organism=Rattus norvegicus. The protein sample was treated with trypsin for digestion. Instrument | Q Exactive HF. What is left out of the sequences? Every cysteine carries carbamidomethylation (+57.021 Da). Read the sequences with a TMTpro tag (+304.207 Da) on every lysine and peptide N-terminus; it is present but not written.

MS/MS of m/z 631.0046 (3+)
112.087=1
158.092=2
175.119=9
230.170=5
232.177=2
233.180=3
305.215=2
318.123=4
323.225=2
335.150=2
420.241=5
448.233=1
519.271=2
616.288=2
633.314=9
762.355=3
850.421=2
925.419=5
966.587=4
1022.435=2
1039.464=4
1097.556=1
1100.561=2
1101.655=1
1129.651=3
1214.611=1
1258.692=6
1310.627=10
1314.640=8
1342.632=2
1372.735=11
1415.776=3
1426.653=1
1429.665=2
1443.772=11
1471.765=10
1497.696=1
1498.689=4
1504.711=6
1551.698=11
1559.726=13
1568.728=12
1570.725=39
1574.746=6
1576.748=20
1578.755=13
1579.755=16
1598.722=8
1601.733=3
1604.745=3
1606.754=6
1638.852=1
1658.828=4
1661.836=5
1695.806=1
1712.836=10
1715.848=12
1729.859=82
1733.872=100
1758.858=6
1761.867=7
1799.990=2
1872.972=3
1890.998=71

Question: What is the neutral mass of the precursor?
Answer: It comes to 1889.992 Da, via (m/z − 1.00728) × 3.

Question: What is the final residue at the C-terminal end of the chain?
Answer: Arginine, symbol R.

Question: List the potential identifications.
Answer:
1. DKNYENALCR (prob. 0.99)

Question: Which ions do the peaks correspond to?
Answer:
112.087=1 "immonium R-NH3"
158.092=2 "y1-NH3"
175.119=9 "y1"
230.170=5 "?"
232.177=2 "?"
233.180=3 "?"
305.215=2 "tag ion"
318.123=4 "y2-NH3"
323.225=2 "?"
335.150=2 "y2"
420.241=5 "b1"
448.233=1 "y3"
519.271=2 "y4"
616.288=2 "y5-NH3"
633.314=9 "y5"
762.355=3 "y6"
850.421=2 "?"
925.419=5 "y7"
966.587=4 "b3"
1022.435=2 "y8-NH3"
1039.464=4 "y8"
1097.556=1 "?"
1100.561=2 "?"
1101.655=1 "a4"
1129.651=3 "b4"
1214.611=1 "?"
1258.692=6 "b5"
1310.627=10 "?"
1314.640=8 "?"
1342.632=2 "?"
1372.735=11 "b6"
1415.776=3 "a7"
1426.653=1 "?"
1429.665=2 "?"
1443.772=11 "b7"
1471.765=10 "y9"
1497.696=1 "?"
1498.689=4 "?"
1504.711=6 "?"
1551.698=11 "?"
1559.726=13 "?"
1568.728=12 "?"
1570.725=39 "?"
1574.746=6 "?"
1576.748=20 "?"
1578.755=13 "?"
1579.755=16 "?"
1598.722=8 "?"
1601.733=3 "?"
1604.745=3 "?"
1606.754=6 "?"
1638.852=1 "?"
1658.828=4 "?"
1661.836=5 "?"
1695.806=1 "?"
1712.836=10 "?"
1715.848=12 "?"
1729.859=82 "?"
1733.872=100 "?"
1758.858=6 "?"
1761.867=7 "?"
1799.990=2 "?"
1872.972=3 "?"
1890.998=71 "p"